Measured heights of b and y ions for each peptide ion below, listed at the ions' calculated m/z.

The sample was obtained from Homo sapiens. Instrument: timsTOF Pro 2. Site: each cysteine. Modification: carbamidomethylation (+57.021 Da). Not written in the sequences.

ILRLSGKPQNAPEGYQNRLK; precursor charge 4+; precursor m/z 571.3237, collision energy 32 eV
260.1969   395 = y2
265.6741   783 = y4^2
329.7034   594 = y5^2
383.2765   402 = b3
384.7581   388 = b7^2
433.2845   496 = b8^2
439.7458   30 = y7^2
496.3606   294 = b4
497.3138   510 = b9^2
530.3409   702 = y4
552.7935   145 = y9^2
554.3353   456 = b10^2
583.3926   230 = b5
588.3120   371 = y10^2
589.8538   513 = b11^2
640.4141   375 = b6
645.3335   297 = y11^2
658.3995   429 = y5
702.9016   304 = b13^2
709.3628   37 = y12^2
731.4122   999 = b14^2
757.8892   452 = y13^2
768.5090   348 = b7
812.9439   452 = b15^2
821.4628   364 = y6
865.5618   186 = b8
878.4843   415 = y7
993.6204   138 = b9
1007.5269   175 = y8
1028.5559   199 = y18^2
1104.5796   219 = y9
1175.6167   64 = y10
1289.6597   179 = y11

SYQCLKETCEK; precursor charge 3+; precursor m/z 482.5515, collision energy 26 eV
436.1860   525 = y3
454.2313   41 = y7^2
534.2466   716 = y8^2
537.2337   391 = y4
598.2759   999 = y9^2
666.2763   369 = y5
679.8076   742 = y10^2
794.3713   212 = y6
907.4553   134 = y7
1067.4860   82 = y8

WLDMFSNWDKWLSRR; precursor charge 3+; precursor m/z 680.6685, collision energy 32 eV
300.1707   863 = b2
415.1976   833 = b3
423.2589   931 = y6^2
674.3495   943 = y10^2
747.8837   672 = y11^2
813.4039   777 = y12^2
845.5104   684 = y6
870.9174   999 = y13^2
927.4594   586 = y14^2
933.4432   518 = b14^2

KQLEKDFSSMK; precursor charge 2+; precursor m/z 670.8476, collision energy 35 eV
278.1533   527 = y2
370.2449   687 = b3
452.2173   888 = y4
499.2875   583 = b4
599.2858   569 = y5
627.3824   430 = b5
714.3127   270 = y6
842.4077   590 = y7
889.4778   618 = b7
971.4503   257 = y8
976.5098   534 = b8
1063.5419   506 = b9
1084.5343   999 = y9
1194.5823   493 = b10
1212.5929   437 = y10

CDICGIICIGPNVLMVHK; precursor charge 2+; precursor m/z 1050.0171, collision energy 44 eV
389.1489   500 = b3
549.1796   594 = b4
627.3647   784 = y5
719.2851   947 = b6
832.3692   999 = b7
937.5288   784 = y8
994.5502   86 = y9
1267.6649   327 = y11
1380.7490   542 = y12

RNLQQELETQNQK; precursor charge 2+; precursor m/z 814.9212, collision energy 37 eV
384.2354   999 = b3
618.3206   646 = y5
769.3951   781 = b6
882.4792   84 = b7
989.4898   646 = y8
1011.5218   688 = b8
1240.6281   76 = b10
1354.6710   504 = b11